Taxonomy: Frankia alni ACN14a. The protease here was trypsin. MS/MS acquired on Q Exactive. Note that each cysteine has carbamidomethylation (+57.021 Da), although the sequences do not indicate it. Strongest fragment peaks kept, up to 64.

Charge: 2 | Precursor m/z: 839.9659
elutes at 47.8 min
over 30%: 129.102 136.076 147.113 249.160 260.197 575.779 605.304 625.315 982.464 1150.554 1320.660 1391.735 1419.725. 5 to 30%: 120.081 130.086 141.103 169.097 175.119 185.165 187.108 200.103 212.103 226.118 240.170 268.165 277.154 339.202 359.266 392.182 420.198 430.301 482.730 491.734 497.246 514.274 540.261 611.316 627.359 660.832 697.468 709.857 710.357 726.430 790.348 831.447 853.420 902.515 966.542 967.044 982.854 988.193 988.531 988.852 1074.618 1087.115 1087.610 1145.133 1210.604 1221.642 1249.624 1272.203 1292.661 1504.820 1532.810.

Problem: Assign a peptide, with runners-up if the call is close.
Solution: RAVYDFTEPAVAVIK (prob. 99%)

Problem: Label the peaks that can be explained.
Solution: y1 (147.113); y2 (260.197); y3 (359.266); y4 (430.301); y7 (697.468); y10 (1074.618); b5 (605.304); b7 (853.420); b8 (982.464); b8 2+ (491.734); b9 2+ (540.261); b10 (1150.554); b10 2+ (575.779); b11 (1249.624); b11 2+ (625.315); b12 (1320.660); b12 2+ (660.832); b13 (1419.725); b14 (1532.810); y1-H2O (129.102); y1-NH3 (130.086); b8-H2O 2+ (482.730); a12 (1292.661); a13 (1391.735); a14 (1504.820); p-NH3 2+ (831.447); int PA-CO (141.103); int PA (169.097); int PAV (268.165); int PAVA (339.202); Imm-F (120.081); Imm-Y (136.076)

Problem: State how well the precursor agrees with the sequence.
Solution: Taking 839.9618 as the calculated m/z, the error equals +4.9 ppm.

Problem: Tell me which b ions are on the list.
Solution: b5, b7, b8, b9, b10, b11, b12, b13 and b14.